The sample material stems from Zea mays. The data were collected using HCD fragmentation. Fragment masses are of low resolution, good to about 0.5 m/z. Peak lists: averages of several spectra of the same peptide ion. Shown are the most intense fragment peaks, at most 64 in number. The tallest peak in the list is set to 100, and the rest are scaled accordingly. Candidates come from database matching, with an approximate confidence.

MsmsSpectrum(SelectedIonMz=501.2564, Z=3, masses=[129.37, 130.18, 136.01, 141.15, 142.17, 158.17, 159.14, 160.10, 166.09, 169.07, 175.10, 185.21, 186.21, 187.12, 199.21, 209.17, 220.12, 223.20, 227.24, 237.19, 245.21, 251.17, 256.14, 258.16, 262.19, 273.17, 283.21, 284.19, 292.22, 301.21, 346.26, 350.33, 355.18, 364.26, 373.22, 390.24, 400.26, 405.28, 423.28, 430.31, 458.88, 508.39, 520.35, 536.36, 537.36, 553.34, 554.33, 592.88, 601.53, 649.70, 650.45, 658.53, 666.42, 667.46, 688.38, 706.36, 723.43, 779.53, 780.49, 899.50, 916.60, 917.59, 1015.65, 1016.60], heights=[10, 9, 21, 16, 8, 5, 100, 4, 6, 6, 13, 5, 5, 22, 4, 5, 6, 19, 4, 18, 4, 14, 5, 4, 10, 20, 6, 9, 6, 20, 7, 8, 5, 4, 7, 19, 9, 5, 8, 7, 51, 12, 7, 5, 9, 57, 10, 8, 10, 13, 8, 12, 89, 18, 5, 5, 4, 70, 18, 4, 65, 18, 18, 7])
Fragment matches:
136.01 immonium Y
158.17 y1-NH3
159.14 immonium W
169.07 b2-H2O
175.10 y1
187.12 b2
245.21 y2-NH3
262.19 y2
273.17 a3
283.21 b3-H2O
284.19 b3-NH3
301.21 b3
373.22 y3-NH3
390.24 y3
458.88 y7++
508.39 y8++
536.36 y4-NH3
553.34 y4
554.33 y4 isotope
601.53 y9++
658.53 y10++
666.42 y5
667.46 y5 isotope
706.36 b6-NH3
723.43 b6
779.53 y6
780.49 y6 isotope
899.50 y7-NH3
916.60 y7
917.59 y7 isotope
1015.65 y8
1016.60 y8 isotope
Putative peptide: DANWVHILYQSR
Confidence: secure
Not ruled out: n/a
Explained intensity: 74%
Cleavages seen: 10 of 11
Residues the ladder does not order: D1-A2